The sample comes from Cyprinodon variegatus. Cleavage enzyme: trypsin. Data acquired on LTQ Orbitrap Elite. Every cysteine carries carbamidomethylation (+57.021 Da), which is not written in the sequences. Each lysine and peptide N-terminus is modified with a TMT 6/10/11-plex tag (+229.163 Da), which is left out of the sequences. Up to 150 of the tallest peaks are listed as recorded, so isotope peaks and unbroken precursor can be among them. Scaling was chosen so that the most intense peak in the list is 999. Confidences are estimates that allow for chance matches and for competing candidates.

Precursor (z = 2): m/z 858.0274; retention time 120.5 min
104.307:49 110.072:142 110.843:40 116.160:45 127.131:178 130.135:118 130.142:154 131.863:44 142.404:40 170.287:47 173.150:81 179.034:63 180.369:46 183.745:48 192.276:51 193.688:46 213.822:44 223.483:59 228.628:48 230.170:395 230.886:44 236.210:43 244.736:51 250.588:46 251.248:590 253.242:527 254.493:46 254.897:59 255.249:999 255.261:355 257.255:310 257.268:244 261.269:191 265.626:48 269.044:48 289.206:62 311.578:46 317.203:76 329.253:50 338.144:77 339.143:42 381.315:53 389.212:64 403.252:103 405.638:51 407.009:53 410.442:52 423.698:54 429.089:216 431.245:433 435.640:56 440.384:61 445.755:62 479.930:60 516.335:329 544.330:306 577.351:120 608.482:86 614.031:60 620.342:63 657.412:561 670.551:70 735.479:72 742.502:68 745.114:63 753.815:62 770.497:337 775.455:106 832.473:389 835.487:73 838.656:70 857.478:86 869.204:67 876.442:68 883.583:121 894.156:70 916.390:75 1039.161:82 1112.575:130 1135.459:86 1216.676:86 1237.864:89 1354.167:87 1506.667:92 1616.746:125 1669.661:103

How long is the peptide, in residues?
Peptide length = 13 residues.

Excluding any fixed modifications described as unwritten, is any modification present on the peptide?
No, there is none to report.

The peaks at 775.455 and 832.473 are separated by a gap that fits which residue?
The observed gap, 57.018, agrees with the residue mass of glycine (G), 57.021.

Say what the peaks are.
577.351 is y4 | 775.455 is y6 +PT | 832.473 is y7 +G | 317.203 is b1 +S | 431.245 is b2 +N | 544.330 is b3 +I | 657.412 is b4 +I | 770.497 is b5 +L | 883.583 is b6 +L | 289.206 is a1 | 403.252 is a2 | 516.335 is a3 | 742.502 is a5 | 230.170 is cleaved tag | 127.131 is reporter | 130.135 is reporter | 130.142 is reporter

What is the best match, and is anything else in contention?
SNIILLGPTGSGK
Posterior probability: 0.99

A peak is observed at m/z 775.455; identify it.
m/z 775.455: y6, the last 6 residues (PTGSGK), charge 1+.

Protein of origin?
ATP-dependent clpX-like chaperone, mitochondrial (A0A3Q2DQP9), residues 225 to 237.

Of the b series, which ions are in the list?
b1, b2, b3, b4, b5 and b6.